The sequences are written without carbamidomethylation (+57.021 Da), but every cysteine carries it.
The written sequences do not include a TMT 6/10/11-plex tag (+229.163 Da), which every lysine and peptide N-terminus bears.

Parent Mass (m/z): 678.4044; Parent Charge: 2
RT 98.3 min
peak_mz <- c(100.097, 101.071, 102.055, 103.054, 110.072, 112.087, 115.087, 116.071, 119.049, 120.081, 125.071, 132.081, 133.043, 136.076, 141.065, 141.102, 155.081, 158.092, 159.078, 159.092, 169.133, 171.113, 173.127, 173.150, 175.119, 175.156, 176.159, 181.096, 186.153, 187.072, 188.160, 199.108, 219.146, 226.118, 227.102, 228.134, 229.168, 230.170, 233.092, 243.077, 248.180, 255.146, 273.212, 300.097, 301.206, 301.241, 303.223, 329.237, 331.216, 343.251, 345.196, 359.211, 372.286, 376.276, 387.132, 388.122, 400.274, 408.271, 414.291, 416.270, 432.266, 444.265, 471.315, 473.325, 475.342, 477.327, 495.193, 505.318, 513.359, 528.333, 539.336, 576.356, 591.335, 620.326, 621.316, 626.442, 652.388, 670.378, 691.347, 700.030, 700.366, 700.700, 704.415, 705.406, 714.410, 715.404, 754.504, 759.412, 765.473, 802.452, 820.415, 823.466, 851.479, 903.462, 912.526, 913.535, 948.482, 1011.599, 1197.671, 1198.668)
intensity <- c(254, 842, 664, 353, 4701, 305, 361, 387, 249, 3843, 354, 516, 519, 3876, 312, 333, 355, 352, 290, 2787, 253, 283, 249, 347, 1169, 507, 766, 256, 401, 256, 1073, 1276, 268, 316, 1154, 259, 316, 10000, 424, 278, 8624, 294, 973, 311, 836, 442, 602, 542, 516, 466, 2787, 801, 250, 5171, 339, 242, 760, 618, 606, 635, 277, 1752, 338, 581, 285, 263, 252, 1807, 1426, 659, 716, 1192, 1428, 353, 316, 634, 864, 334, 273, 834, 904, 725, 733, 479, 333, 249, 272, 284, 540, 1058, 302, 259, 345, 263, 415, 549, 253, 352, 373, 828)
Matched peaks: y1 at 376.276, y2 at 505.318, y3 at 652.388, y4 at 765.473, y5 at 912.526, y6 at 1011.599, b1 at 345.196, b2 at 444.265, b3 at 591.335, b4 at 704.415, b5 at 851.479, a2 at 416.270, E immonium at 102.055, F immonium at 120.081, tag ion at 230.170
Likeliest peptide: DVFLFEK (prob. 0.99)
PTMs: only the fixed ones; Molecular formula: C60[13C]8H104N10[15N]2O16; Precursor mass error: +3.0 ppm; Intensity explained: 34%; Cleavages seen: 6 of 6; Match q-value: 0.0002; Protein match: Plasminogen (PLG, A0A8C0N481); Residues: 90-96; Order not shown by the fragments: none

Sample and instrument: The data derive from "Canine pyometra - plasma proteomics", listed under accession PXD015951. The sample material stems from Canis lupus familiaris. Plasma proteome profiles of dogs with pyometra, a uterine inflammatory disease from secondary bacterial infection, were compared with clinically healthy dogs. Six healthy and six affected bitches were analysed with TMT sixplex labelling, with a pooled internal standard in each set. The peptides come from proteins digested with trypsin. The data come from Q Exactive Plus.